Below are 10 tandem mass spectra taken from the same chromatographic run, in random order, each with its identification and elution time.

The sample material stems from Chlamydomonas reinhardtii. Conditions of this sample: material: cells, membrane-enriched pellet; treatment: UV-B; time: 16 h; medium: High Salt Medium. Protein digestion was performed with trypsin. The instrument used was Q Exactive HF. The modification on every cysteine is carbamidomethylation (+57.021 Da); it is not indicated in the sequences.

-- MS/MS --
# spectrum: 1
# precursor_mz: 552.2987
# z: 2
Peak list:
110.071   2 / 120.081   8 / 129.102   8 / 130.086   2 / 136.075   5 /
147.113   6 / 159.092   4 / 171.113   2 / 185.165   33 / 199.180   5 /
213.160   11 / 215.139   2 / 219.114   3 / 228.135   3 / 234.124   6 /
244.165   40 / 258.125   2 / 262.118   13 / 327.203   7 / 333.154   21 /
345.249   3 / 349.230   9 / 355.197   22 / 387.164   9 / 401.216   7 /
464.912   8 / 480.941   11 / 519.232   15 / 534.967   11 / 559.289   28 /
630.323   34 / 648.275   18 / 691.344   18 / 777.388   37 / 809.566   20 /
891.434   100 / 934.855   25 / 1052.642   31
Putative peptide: VLNFAWEPK (almost certain)
Fragment matches: 147.11 is y1, 244.17 is y2, 559.29 is y4, 630.32 is y5, 777.39 is y6, 891.43 is y7, 213.16 is b2, 327.20 is b3, 129.10 is y1-H2O, 130.09 is y1-NH3, 355.20 is y3-H2O, 185.17 is a2, 219.11 is internal FA, 228.14 is internal LN, 234.12 is internal NF-CO, 258.13 is internal AW, 262.12 is internal NF, 333.15 is internal NFA, 387.16 is internal AWE, 519.23 is internal NFAW, 120.08 is Imm-F, 159.09 is Imm-W
RT: 53.2 min

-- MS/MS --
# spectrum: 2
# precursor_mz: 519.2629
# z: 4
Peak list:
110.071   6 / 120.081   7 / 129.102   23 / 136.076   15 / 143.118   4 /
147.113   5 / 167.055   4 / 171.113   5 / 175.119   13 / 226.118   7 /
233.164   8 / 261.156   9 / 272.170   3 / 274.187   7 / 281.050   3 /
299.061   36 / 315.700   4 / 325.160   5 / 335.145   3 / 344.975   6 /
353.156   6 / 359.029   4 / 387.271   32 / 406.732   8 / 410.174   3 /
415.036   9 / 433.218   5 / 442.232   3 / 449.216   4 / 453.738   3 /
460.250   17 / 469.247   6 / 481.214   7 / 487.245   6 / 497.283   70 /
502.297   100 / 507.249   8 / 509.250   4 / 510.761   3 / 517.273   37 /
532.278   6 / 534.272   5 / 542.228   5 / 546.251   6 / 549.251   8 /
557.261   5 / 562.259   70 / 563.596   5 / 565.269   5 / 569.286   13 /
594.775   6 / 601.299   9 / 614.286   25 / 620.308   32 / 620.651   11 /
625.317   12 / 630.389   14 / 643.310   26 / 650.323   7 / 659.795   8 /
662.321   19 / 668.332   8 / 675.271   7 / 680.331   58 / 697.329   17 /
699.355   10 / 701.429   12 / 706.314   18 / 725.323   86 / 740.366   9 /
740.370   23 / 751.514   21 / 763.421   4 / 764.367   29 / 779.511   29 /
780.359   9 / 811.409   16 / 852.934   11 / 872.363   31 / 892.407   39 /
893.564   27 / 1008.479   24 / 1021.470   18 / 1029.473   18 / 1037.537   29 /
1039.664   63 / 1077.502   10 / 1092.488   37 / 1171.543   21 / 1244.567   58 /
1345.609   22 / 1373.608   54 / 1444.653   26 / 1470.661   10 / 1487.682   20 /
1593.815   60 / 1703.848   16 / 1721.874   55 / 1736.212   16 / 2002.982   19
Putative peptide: AGSHQYSIREDEAKDLVR (almost certain)
Fragment matches: 175.12 is y1, 274.19 is y2, 387.27 is y3, 502.30 is y4, 630.39 is y5, 315.70 is y5++, 701.43 is y6, 1593.82 is y13, 1721.87 is y14, 620.31 is y15+++, 487.25 is y16++++, 2002.98 is y17, 668.33 is y17+++, 353.16 is b4, 481.21 is b5, 565.27 is b10++, 1244.57 is b11, 1373.61 is b12, 1444.65 is b13, 406.73 is y7-H2O++, 1703.85 is y14-H2O, 852.93 is y14-NH3++, 335.15 is b4-H2O, 892.41 is b16-NH3++, 325.16 is a4, 1345.61 is a12, 110.07 is Imm-H, 136.08 is Imm-Y
RT: 14.0 min

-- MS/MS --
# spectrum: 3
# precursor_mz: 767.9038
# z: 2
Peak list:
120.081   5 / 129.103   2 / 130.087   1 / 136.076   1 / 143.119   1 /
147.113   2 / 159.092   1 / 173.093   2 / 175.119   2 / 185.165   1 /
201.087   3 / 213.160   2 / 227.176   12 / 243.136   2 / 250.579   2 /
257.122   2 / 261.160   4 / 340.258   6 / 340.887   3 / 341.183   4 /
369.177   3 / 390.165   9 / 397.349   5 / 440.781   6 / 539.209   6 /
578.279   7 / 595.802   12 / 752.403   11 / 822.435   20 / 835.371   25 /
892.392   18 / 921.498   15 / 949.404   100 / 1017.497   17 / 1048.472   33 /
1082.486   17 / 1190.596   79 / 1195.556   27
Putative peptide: ILLFVGGPCTEGSGK (almost certain)
Fragment matches: 147.11 is y1, 578.28 is y6, 835.37 is y8, 892.39 is y9, 949.40 is y10, 1048.47 is y11, 1195.56 is y12, 227.18 is b2, 340.26 is b3, 129.10 is y1-H2O, 130.09 is y1-NH3, 261.16 is internal LF, 120.08 is Imm-F
RT: 53.2 min

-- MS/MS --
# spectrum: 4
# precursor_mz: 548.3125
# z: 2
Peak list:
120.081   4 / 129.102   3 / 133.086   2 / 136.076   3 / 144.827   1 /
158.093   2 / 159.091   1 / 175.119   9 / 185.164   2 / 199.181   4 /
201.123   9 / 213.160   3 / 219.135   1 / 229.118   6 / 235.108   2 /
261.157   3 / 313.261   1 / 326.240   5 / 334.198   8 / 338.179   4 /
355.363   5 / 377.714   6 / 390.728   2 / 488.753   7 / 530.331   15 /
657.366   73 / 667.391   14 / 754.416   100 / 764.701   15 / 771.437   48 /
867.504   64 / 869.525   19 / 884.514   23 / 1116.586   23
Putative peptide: DLISHLLER (almost certain)
Fragment matches: 175.12 is y1, 530.33 is y4, 667.39 is y5, 334.20 is y5++, 754.42 is y6, 377.71 is y6++, 867.50 is y7, 229.12 is b2, 158.09 is y1-NH3, 201.12 is a2, 338.18 is internal ISH
RT: 58.0 min

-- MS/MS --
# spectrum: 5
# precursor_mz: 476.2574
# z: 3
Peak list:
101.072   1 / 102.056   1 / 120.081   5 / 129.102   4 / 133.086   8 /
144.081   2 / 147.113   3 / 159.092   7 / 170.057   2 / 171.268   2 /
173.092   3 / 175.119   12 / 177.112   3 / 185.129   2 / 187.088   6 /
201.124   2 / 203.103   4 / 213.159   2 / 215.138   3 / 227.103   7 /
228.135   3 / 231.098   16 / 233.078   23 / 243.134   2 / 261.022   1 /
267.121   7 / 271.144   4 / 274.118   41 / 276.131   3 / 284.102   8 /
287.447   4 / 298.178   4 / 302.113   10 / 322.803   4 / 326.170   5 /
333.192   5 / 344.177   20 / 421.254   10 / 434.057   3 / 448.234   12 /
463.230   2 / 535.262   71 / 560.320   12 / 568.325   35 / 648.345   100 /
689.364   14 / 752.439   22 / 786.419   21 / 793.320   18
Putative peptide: TELLPSPEVQWK (almost certain)
Fragment matches: 147.11 is y1, 333.19 is y2, 560.32 is y4, 689.36 is y5, 786.42 is y6, 231.10 is b2, 344.18 is b3, 129.10 is y1-H2O, 326.17 is b3-H2O, 203.10 is a2, 101.07 is Imm-Q, 102.06 is Imm-E, 159.09 is Imm-W
RT: 52.9 min

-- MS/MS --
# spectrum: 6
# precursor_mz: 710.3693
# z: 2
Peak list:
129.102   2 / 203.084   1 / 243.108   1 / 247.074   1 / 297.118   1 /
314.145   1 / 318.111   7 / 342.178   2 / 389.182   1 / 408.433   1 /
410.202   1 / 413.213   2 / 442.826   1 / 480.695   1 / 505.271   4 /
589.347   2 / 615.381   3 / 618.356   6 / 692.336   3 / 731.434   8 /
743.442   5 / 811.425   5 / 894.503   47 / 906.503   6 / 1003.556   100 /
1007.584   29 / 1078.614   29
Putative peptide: AMDVPYQVELVR (almost certain)
Fragment matches: 615.38 is y5, 743.44 is y6, 906.50 is y7, 1003.56 is y8, 203.08 is b2, 318.11 is b3, 247.07 is internal MD, 389.18 is internal PYQ
Likely interfering peptide: VNQAIYLLTTGAR (2+, m/z 710.40): 342.18 is b3, 413.21 is b4, 505.27 is y5, 618.36 is y6, 894.50 is y8, 1007.58 is y9
RT: 51.8 min

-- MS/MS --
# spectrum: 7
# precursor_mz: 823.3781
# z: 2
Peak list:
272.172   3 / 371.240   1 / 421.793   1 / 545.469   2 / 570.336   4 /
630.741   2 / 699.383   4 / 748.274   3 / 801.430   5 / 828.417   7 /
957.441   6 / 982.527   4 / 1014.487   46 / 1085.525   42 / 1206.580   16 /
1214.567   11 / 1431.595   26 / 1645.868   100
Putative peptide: LTGCEAGEEEGAAVPR (almost certain)
Fragment matches: 272.17 is y2, 371.24 is y3, 570.34 is y6, 699.38 is y7, 828.42 is y8, 1014.49 is y10, 1085.53 is y11, 1214.57 is y12
RT: 13.7 min

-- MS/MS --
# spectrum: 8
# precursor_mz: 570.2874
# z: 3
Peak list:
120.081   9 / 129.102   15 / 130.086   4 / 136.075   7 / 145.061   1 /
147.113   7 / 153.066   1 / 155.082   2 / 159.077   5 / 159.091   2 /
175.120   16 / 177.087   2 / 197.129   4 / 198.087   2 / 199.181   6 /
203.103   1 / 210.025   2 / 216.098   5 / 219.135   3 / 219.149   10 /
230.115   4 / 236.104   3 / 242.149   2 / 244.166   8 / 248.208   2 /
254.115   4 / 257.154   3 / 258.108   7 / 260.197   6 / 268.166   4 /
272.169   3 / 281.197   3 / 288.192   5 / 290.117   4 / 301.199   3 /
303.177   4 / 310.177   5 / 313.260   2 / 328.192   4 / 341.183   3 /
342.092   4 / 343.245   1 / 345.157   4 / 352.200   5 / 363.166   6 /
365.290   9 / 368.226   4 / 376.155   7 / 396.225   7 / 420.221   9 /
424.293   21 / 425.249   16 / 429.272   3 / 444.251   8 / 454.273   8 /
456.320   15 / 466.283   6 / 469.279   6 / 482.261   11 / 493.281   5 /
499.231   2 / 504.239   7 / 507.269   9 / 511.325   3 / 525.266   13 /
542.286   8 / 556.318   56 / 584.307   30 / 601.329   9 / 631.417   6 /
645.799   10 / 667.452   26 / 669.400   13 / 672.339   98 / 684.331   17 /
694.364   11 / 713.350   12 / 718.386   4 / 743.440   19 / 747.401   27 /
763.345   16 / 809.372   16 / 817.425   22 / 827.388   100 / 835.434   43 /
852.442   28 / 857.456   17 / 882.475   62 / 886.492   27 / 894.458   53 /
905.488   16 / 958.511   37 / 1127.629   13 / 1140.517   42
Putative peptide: KPGSVDQDPIFSQYK (almost certain)
Fragment matches: 147.11 is y1, 310.18 is y2, 525.27 is y4, 672.34 is y5, 882.48 is y7, 469.28 is b5, 584.31 is b6, 827.39 is b8, 129.10 is y1-H2O, 130.09 is y1-NH3, 352.20 is b4-H2O, 694.36 is b7-H2O, 809.37 is b8-H2O, 341.18 is internal PGSV, 345.16 is internal FSQ-H2O, 363.17 is internal FSQ, 120.08 is Imm-F, 136.08 is Imm-Y
RT: 25.7 min

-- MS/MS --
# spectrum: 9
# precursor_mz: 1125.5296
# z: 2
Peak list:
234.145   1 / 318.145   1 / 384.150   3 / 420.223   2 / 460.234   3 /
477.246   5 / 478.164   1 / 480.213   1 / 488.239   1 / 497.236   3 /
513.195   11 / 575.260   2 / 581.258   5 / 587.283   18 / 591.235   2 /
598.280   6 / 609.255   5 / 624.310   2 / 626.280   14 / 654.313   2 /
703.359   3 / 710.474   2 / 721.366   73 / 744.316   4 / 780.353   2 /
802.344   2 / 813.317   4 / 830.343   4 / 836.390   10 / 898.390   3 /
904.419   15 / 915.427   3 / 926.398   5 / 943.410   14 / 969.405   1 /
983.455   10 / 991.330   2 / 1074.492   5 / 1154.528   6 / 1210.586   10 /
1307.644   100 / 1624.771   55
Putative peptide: LPDGNEPGYPGGIFDPFGWSK (almost certain)
Fragment matches: 234.15 is y2, 420.22 is y3, 477.25 is y4, 624.31 is y5, 721.37 is y6, 836.39 is y7, 983.46 is y8, 1210.59 is y11, 1307.64 is y12, 654.31 is y12++, 1624.77 is y15, 497.24 is b5, 626.28 is b6, 780.35 is b8, 943.41 is b9, 1154.53 is b12, 703.36 is y6-H2O, 480.21 is b5-NH3, 609.26 is b6-NH3, 926.40 is b9-NH3, 598.28 is a6, 318.15 is internal PGY, 384.15 is internal PDGN, 513.20 is internal PDGNE, 575.26 is internal PFGWS, 587.28 is internal PGGIFD
RT: 97.3 min

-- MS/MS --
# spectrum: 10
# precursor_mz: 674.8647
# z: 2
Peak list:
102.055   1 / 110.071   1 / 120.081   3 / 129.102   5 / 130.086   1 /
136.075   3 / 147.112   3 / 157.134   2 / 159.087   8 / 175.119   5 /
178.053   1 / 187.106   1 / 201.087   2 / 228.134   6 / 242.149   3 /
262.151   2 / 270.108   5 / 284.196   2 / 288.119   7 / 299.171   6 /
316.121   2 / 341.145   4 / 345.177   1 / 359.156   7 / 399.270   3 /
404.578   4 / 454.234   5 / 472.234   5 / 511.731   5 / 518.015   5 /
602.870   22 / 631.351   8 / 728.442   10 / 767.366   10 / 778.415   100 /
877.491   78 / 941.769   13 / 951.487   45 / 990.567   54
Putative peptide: ASEALVFQLQSR (almost certain)
Fragment matches: 175.12 is y1, 262.15 is y2, 631.35 is y5, 778.42 is y6, 877.49 is y7, 990.57 is y8, 288.12 is b3, 359.16 is b4, 472.23 is b5, 270.11 is b3-H2O, 341.15 is b4-H2O, 454.23 is b5-H2O, 201.09 is internal EA, 242.15 is internal QL, 284.20 is internal ALV, 102.06 is Imm-E, 120.08 is Imm-F
RT: 44.7 min